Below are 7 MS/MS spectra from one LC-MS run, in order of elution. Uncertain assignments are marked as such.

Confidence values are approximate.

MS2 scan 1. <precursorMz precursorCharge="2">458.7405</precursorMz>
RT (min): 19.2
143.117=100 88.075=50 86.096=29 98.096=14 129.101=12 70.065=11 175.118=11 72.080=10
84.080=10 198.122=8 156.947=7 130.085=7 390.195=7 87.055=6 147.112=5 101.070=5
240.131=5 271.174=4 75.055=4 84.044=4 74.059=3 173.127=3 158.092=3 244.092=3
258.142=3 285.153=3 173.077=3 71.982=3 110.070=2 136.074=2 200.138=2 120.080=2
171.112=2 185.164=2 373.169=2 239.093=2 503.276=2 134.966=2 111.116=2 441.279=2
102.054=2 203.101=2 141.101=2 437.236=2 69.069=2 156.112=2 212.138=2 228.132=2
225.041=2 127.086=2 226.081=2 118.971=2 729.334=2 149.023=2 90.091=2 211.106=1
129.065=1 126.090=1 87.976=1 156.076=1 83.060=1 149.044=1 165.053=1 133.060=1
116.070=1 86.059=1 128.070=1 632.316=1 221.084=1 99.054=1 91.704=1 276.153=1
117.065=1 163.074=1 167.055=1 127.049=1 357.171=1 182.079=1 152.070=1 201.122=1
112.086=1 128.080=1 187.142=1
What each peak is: 147.112 is y1 +K | 276.153 is y2 +E | 390.195 is y3 +N | 503.276 is y4 +I | 632.316 is y5 +E | 171.112 is b1 +(cam)-L | 285.153 is b2 +N | 129.101 is y1-H2O | 130.085 is y1-NH3 | 258.142 is y2-H2O | 373.169 is y3-NH3 | 729.334 is y6-NH3 | 143.117 is a1 | 357.171 is int(NEI) | 84.044 is imm. E-H2O | 84.080 is imm. K-NH3 | 86.096 is imm. L/I | 87.055 is imm. N | 102.054 is imm. E
Interpretation: (cam)-LNEINEK (0.75)
Precursor neutral mass: 915.466 Da

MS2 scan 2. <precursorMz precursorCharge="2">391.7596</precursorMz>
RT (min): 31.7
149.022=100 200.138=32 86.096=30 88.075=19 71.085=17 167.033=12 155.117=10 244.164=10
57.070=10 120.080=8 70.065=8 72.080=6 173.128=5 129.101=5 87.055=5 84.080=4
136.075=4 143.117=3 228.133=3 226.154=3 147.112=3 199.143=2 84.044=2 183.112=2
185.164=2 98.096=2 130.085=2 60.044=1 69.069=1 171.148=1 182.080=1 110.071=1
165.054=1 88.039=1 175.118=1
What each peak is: 147.112 is y1 +K | 244.164 is y2 +P | 228.133 is b2 +(cam)-GI | 129.101 is y1-H2O | 130.085 is y1-NH3 | 226.154 is y2-H2O | 87.055 is a1 | 200.138 is a2 | 70.065 is imm. P | 72.080 is imm. V | 84.080 is imm. K-NH3 | 86.096 is imm. L/I
Interpretation: (cam)-GIVVIPK (0.65)
Precursor neutral mass: 781.505 Da

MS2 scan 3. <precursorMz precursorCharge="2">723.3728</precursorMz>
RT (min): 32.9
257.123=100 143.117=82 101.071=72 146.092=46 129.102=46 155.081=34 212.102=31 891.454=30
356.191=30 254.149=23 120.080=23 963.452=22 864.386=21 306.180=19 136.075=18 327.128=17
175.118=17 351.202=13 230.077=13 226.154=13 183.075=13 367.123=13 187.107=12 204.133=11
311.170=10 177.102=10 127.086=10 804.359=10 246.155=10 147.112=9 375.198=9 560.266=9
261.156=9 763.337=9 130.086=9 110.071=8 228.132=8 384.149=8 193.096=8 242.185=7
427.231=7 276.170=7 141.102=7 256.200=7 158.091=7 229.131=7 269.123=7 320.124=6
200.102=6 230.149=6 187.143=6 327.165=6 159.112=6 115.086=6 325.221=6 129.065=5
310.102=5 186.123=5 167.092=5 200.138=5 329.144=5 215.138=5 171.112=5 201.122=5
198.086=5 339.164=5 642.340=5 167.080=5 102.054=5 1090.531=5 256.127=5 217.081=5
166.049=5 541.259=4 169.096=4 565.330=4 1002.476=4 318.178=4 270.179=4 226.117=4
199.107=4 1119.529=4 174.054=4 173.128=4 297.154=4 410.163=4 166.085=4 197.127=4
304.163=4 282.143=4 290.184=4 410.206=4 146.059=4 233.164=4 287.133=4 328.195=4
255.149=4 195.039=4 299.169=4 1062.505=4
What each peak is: 147.112 is y1 +K | 204.133 is y2 +G | 351.202 is y3 +F | 565.330 is y5 +TI | 891.454 is y9 | 129.065 is b1 +(cam)-A | 257.123 is b2 +Q | 356.191 is b3 +V | 427.231 is b4 +A | 129.102 is y1-H2O | 130.086 is y1-NH3 | 186.123 is y2-H2O | 187.107 is y2-NH3 | 1002.476 is y10-NH3 | 339.164 is b3-NH3 | 410.206 is b4-NH3 | 864.386 is b9-NH3 | 101.071 is a1 | 229.131 is a2 | 328.195 is a3 | 212.102 is int(PGG) | 230.077 is int(GGD) | 297.154 is int(AQP) | 299.169 is int(QVA) | 318.178 is int(IFG) | 327.128 is int(PGGD) | 541.259 is int(PGGDTI) | 120.080 is imm. F
Interpretation: (cam)-AQVAQPGGDTIFGK (0.85)
Molecular formula: C63H100N18O21
Theoretical neutral mass: 1444.7310 Da
Error: +0.0 ppm
Bonds covered: 9 of 13
Precursor neutral mass: 1444.731 Da
Residues whose order the peaks leave open: P6-D9, T10-I11

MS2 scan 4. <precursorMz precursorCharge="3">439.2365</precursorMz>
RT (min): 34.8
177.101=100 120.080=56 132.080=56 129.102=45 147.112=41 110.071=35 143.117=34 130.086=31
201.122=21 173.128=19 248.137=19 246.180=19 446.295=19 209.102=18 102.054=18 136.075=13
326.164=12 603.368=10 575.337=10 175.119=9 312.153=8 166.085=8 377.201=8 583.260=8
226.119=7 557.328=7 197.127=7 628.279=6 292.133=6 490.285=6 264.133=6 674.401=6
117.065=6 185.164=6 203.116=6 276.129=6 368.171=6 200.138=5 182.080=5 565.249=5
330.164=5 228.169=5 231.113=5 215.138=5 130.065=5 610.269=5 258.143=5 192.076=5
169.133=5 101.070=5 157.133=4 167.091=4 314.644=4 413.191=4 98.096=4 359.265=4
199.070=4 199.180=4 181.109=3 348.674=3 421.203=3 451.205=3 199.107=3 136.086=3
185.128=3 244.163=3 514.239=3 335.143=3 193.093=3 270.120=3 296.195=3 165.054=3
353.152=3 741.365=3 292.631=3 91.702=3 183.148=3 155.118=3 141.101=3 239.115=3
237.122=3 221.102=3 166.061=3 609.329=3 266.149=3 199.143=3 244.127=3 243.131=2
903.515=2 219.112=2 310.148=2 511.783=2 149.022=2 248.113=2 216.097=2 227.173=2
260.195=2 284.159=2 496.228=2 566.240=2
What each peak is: 147.112 is y1 +K | 246.180 is y2 +V | 359.265 is y3 +L | 446.295 is y4 +S | 575.337 is y5 +E | 903.515 is y8 +TNI | 276.129 is b2 +(cam)-FA | 413.191 is b3 +H | 514.239 is b4 +T | 628.279 is b5 +N | 314.644 is b5^2 | 741.365 is b6 +I | 129.102 is y1-H2O | 130.086 is y1-NH3 | 228.169 is y2-H2O | 215.138 is y4-NH3^2 | 557.328 is y5-H2O | 511.783 is y9-H2O^2 | 496.228 is b4-H2O | 610.269 is b5-H2O | 177.101 is a1 | 248.137 is a2 | 173.128 is int(SL-CO) | 181.109 is int(AH-CO) | 201.122 is int(SL) | 209.102 is int(AH) | 216.097 is int(TN) | 221.102 is int(HT-H2O) | 239.115 is int(HT) | 243.131 is int(IE) | 310.148 is int(AHT) | 312.153 is int(IES-H2O) | 330.164 is int(IES) | 335.143 is int(HTN-H2O) | 353.152 is int(HTN) | 102.054 is imm. E | 110.071 is imm. H | 120.080 is imm. F
Interpretation: (cam)-FAHTNIESLVK (0.55); or FAH(cam)TNIESLVK (0.20)
Precursor neutral mass: 1314.688 Da

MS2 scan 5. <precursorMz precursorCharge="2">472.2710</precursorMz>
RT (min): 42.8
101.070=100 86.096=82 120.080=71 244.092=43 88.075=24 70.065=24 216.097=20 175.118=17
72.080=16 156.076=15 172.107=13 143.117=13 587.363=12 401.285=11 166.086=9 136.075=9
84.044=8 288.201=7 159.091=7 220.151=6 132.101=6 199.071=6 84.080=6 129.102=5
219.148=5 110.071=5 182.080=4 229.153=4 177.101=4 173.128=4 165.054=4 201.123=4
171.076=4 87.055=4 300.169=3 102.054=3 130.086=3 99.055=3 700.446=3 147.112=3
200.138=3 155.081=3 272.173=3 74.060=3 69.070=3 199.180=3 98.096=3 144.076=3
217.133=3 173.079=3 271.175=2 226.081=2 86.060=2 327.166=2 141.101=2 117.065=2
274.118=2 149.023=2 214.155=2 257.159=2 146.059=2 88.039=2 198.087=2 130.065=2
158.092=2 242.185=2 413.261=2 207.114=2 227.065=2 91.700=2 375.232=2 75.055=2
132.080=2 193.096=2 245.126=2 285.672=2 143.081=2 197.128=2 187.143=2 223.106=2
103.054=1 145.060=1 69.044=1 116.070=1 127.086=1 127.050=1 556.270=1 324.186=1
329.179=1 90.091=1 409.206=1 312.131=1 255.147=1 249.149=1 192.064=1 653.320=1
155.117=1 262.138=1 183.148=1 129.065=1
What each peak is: 175.118 is y1 +R | 288.201 is y2 +I | 401.285 is y3 +L | 587.363 is y4 +W | 700.446 is y5 +I | 129.065 is b1 +(cam)-A | 244.092 is b2 +D | 158.092 is y1-NH3 | 271.175 is y2-NH3 | 285.672 is y4-NH3^2 | 226.081 is b2-H2O | 101.070 is a1 | 216.097 is a2 | 329.179 is a3 | 272.173 is int(IW-CO) | 300.169 is int(IW) | 86.096 is imm. L/I | 88.039 is imm. D | 159.091 is imm. W
Interpretation: (cam)-ADIWLIR (0.80)
Precursor neutral mass: 942.527 Da

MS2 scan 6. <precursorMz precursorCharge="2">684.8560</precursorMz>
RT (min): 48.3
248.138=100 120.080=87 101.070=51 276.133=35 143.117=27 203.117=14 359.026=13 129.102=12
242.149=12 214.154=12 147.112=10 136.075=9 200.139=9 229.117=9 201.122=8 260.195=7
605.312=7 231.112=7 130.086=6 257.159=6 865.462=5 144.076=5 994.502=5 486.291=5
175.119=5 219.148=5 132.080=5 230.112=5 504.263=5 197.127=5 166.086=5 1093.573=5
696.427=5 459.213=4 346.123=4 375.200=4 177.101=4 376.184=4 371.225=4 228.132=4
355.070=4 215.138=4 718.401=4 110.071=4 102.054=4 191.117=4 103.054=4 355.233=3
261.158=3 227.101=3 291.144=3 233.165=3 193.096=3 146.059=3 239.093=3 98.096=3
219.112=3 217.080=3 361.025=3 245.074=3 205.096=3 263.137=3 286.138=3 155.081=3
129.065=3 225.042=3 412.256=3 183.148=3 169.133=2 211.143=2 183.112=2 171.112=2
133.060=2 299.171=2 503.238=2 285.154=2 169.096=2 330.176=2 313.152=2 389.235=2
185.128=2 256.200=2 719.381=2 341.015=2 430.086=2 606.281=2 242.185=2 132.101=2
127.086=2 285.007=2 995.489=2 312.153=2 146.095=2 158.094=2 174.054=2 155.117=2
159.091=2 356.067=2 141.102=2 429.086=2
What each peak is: 147.112 is y1 +K | 260.195 is y2 +I | 389.235 is y3 +E | 504.263 is y4 +D | 605.312 is y5 +T | 718.401 is y6 +L | 994.502 is y8 +EF | 1093.573 is y9 +V | 129.065 is b1 +(cam)-A | 276.133 is b2 +F | 375.200 is b3 +V | 129.102 is y1-H2O | 130.086 is y1-NH3 | 242.185 is y2-H2O | 371.225 is y3-H2O | 101.070 is a1 | 248.138 is a2 | 197.127 is int(LT-H2O) | 201.122 is int(VE-CO) | 215.138 is int(LT) | 217.080 is int(TD) | 229.117 is int(VE) | 233.165 is int(FL-CO) | 245.074 is int(DE) | 261.158 is int(FL) | 346.123 is int(TDE) | 376.184 is int(FVE) | 459.213 is int(LTDE) | 102.054 is imm. E | 120.080 is imm. F | 995.489 is y8 isotope
Interpretation: (cam)-AFVEFLTDEIK (0.85)
Molecular formula: C64H97N13O20
Theoretical neutral mass: 1367.6973 Da
Error: +0.1 ppm
Bonds covered: 9 of 10
Precursor neutral mass: 1367.697 Da
Residues whose order the peaks leave open: E4-F5

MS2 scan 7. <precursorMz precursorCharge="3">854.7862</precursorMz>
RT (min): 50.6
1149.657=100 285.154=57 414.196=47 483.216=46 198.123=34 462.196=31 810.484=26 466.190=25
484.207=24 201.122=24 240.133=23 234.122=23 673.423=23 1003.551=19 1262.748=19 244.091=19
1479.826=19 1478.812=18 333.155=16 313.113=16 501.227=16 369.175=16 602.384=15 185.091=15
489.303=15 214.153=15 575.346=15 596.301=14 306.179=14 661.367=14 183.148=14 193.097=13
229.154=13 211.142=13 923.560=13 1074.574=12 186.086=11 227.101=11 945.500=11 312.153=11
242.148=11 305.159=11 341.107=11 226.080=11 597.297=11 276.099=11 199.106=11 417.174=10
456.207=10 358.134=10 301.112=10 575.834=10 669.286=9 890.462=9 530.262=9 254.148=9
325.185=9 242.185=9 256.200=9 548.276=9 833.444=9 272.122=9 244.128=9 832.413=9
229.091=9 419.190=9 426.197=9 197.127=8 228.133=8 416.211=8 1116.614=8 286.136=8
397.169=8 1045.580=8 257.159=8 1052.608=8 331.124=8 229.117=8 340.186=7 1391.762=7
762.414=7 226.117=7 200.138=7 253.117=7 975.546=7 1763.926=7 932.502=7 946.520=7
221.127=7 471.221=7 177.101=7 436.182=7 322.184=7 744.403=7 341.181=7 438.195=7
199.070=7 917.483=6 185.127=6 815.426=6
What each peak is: 489.303 is y5 | 602.384 is y6 +L | 673.423 is y7 +A | 810.484 is y8 +H | 923.560 is y9 +L | 1052.608 is y10 +E | 1149.657 is y11 +P | 1262.748 is y12 +L | 1391.762 is y13 +E | 1478.812 is y14 +S | 1763.926 is y17 +GDL | 946.520 is y18^2 +Q | 285.154 is b2 +(cam)-IN | 414.196 is b3 +E | 501.227 is b4 +S | 242.185 is y2-H2O | 397.169 is b3-NH3 | 483.216 is b4-H2O | 484.207 is b4-NH3 | 596.301 is b5-H2O | 597.297 is b5-NH3 | 257.159 is a2 | 242.148 is int(AGL) | 286.136 is int(GDL) | 301.112 is int(QGD) | 313.113 is int(NES-H2O) | 322.184 is int(LHA) | 331.124 is int(NES) | 340.186 is int(ELP) | 358.134 is int(GQGD) | 548.276 is int(PELHA) | 661.367 is int(PELHAL) | 1479.826 is y14 isotope
Interpretation: (cam)-INESIGQGDLSELPELHALTAGLK (0.75)
Precursor neutral mass: 2561.337 Da

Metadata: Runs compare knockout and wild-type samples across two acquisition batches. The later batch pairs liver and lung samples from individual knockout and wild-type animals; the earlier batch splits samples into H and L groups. Cleaved with trypsin. These are HCD spectra.